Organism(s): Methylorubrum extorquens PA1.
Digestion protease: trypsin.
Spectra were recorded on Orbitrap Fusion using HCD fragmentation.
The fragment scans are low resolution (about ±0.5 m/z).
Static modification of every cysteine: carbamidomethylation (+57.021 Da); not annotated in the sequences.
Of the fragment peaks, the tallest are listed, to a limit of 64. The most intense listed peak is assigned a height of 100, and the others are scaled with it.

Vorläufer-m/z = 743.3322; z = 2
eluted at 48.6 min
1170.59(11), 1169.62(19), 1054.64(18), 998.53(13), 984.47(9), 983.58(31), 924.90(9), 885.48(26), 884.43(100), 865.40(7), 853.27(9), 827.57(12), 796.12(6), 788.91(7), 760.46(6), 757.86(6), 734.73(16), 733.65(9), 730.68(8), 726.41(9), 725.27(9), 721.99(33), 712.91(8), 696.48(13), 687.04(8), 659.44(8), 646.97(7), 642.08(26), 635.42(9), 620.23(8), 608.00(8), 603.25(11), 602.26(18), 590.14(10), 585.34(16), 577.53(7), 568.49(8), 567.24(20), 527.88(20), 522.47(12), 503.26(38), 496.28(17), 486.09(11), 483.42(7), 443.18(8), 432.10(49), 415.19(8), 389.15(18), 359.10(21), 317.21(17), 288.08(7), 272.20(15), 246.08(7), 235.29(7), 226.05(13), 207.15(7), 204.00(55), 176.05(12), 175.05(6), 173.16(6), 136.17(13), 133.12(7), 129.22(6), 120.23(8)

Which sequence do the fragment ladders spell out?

The neutral mass is 1484.650 Da for the 2+ precursor at m/z 743.3322.

With water plus a proton (19.018) as the starting point, the y ladder from the C-terminus reads:
y1 175.05: +156.03 = R
y2 272.20: +97.15 = P
y3 359.10: +86.90 = S
y4 496.28: +137.18 = H
y5 567.24: +70.96 = A
y6 696.48: +129.24 = E
y7 827.57: +131.09 = M
y8 884.43: +56.86 = G
y9 983.58: +99.15 = V
y10 1054.64: +71.06 = A
y11 1169.62: +114.98 = D
MH+ exceeds the last y ion by 316.04, corresponding to a mass that would fit C(+57.02) + R

The b ladder begins at 1.007 (a proton) and is read from the N-terminus:
b(n) 204.00: +202.99 = residues left unassigned
b(n) 317.21: +113.21 = L/I
b(n) 432.10: +114.89 = D
b(n) 503.26: +71.16 = A
b(n) 602.26: +99.00 = V
b(n) 659.44: +57.18 = G

Together the steps give (202.99 Da)LDAVGMEAHSPR, with each open stretch written as its mass. Mass does not tell L from I, so L stands for either.

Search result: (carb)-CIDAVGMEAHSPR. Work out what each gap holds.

(carb)-C(cam) weighs 203.036, for the gap of 202.99.
Peptide mass: 1484.650 Da (calculated).

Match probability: 0.90
Annotation: y1 (175.05), a1 (176.05), b1 (204.00), y2 (272.20), b2 (317.21), y3 (359.10), b3 (432.10), y9-H2O 2+ (483.42), y4 (496.28), b4 (503.26), y10 2+ (527.88), y5 (567.24), y11 2+ or b5-NH3 (585.34), b5 (602.26), b11 2+ (608.00), y12 2+ (642.08), b6 (659.44), y6 (696.48), y7 (827.57), y8 (884.43), y8 13C (885.48), y9 (983.58), y9 13C (984.47), y10 (1054.64), y11 (1169.62), y11 13C (1170.59)